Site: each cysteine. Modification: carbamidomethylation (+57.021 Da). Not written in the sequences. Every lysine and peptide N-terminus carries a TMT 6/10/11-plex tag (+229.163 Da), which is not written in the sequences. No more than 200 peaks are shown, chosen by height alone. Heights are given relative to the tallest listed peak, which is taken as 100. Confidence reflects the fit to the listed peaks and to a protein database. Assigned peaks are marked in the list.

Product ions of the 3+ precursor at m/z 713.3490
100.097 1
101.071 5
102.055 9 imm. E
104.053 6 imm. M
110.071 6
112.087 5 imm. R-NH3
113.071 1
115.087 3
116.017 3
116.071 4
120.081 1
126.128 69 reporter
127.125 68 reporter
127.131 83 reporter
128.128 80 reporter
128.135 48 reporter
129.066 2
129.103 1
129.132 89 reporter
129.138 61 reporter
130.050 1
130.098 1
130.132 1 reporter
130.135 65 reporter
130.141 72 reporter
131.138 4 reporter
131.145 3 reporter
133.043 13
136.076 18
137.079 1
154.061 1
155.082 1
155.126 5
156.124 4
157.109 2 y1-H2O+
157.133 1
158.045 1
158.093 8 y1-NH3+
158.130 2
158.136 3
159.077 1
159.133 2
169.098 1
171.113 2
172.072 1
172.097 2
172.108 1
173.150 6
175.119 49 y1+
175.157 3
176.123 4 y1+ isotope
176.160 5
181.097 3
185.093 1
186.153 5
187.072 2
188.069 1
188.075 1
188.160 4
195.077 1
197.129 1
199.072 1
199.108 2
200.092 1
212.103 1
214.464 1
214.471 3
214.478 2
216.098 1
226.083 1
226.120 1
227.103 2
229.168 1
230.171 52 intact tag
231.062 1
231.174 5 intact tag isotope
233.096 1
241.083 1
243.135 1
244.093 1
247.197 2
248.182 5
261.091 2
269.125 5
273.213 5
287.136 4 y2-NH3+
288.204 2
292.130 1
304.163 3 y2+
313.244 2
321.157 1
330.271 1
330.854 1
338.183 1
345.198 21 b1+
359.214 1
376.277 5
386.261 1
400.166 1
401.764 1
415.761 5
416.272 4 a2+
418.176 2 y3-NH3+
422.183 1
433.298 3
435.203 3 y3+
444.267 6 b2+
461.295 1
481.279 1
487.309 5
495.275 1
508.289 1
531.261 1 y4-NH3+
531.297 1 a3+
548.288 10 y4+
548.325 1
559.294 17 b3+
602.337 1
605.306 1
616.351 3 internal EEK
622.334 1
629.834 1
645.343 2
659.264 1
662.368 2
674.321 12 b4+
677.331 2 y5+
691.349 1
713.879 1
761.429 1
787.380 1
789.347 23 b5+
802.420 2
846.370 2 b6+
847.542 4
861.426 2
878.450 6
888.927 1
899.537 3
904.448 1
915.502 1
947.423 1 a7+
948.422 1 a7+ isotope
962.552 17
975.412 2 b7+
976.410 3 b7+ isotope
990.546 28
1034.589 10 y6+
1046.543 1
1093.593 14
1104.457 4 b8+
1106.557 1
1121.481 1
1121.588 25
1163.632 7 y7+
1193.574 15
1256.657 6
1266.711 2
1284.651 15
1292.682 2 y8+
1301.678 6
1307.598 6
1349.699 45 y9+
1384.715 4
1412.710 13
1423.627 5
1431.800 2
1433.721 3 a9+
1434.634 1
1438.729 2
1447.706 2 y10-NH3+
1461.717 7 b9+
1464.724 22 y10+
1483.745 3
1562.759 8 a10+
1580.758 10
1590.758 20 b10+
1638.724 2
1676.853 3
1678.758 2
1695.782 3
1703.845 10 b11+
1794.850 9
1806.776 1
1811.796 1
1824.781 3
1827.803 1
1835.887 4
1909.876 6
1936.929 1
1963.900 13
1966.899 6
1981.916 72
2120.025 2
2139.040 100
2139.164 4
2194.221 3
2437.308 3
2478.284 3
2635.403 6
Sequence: DVDDDGEEKELMER
Certainty: very strong, 99%
Mods: only the fixed ones | Calculated mass: 2137.0251 Da | Precursor mass error: +0.0 ppm | Bonds covered: 13 of 13 | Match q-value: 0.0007 | Protein: ATP-binding cassette sub-family F member 1 (ABCF1, Q8NE71) | Species: Homo sapiens

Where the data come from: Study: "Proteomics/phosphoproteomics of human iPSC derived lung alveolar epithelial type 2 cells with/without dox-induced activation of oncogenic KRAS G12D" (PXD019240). The biological source of the sample is Homo sapiens. Digested with trypsin. Analysis was carried out on Q Exactive HF-X. The peak lists were processed by MaxQuant, which moves fragments of known charge to their 1+ m/z.